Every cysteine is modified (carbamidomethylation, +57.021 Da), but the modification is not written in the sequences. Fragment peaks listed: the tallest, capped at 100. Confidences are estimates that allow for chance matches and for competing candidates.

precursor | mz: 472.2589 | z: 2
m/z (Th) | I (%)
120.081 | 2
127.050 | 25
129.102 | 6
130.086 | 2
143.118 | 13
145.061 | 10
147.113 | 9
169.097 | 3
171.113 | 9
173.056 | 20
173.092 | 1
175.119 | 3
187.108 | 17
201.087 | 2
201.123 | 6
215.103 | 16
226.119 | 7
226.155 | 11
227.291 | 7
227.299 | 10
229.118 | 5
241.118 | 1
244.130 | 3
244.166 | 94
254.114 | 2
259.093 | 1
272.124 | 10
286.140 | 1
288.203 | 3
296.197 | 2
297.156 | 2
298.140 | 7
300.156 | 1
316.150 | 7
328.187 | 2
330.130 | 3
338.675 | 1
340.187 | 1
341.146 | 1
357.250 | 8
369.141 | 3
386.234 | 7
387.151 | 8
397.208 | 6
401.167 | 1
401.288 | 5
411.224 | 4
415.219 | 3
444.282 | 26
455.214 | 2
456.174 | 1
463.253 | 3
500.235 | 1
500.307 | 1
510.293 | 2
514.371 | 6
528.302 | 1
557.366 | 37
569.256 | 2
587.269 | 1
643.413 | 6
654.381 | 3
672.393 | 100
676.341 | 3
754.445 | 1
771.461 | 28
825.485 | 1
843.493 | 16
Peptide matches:
- GDVDISLPK (confidence 0.99)
Calculated monoisotopic mass: 942.5022 Da | Precursor error: +1.1 ppm | Protein's organism: Homo sapiens | Neutral mass: 942.503 Da | Stretches of unproven order: G1-D2
Annotated peaks:
mz,ion
129.102,y1-H2O
130.086,y1-NH3
145.061,a2
147.113,y1
173.056,b2
187.108,DV-CO internal
201.123,IS internal
215.103,DV internal
226.155,y2-H2O
229.118,DI internal
244.130,a3
244.166,y2
254.114,b3-H2O
272.124,b3
298.140,DIS-H2O internal
316.150,DIS internal
328.187,y6-NH3^2
330.130,DVD internal
357.250,y3
369.141,b4-H2O
386.234,y7^2
387.151,b4
415.219,VDIS internal
444.282,y4
463.253,p-H2O^2
500.235,b5
557.366,y5
569.256,b6-H2O
587.269,b6
654.381,y6-H2O
672.393,y6
771.461,y7
Another precursor seems to contribute: VAEELILR, 2+, precursor 471.78. Ions: b2 171.113, y1 175.119, y2 288.203, b3 300.156, y3 401.288, y4 514.371, y5 643.413, y7 843.493

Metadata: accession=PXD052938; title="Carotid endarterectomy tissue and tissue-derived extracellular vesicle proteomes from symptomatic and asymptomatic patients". The sample originates from Homo sapiens. Enzyme: trypsin. Acquisition: HCD on Orbitrap Exploris 480.